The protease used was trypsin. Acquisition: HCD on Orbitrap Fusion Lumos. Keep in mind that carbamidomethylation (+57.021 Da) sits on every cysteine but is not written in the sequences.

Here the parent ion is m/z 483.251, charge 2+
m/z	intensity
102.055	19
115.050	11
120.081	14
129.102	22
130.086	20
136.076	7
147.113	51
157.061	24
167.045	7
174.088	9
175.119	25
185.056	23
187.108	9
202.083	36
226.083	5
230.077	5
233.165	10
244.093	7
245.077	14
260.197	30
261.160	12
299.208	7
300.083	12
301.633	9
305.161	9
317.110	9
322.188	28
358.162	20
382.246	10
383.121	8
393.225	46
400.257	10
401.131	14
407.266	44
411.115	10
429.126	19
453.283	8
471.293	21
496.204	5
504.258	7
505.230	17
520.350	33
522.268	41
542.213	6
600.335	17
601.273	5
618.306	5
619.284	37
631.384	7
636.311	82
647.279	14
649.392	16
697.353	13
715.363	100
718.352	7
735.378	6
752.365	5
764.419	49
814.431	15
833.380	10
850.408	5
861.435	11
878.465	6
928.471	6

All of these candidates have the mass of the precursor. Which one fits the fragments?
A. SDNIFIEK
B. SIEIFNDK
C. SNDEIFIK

C, SNDEIFIK. Matched b and y ions: 4 for A, 2 for B and 9 for C.

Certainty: confident
Peak annotations: imm(E) 102.055, imm(F) 120.081, y1-18 129.102, y1-17 130.086, y1 147.113, a2 174.088, b2-17 185.056, b2 202.083, y2 260.197, b3-17 300.083, b3 317.110, internal DEI 358.162, y3 407.266, b4-17 429.126, internal DEIF 505.230, y4 520.350, b5-17 542.213, y5-18 631.384, y5 649.392, y6 764.419, y7-17 861.435, y7 878.465
Another precursor seems to contribute: KGLTAEDVNEAFR, 3+, precursor 483.92. Ions: y1 175.119, b3 299.208, y2 322.188, y3 393.225, b4 400.257, b5 471.293, y4 522.268, b6 600.335, y5 636.311, b7 715.363, y6 735.378, b8 814.431, y7 850.408, b9 928.471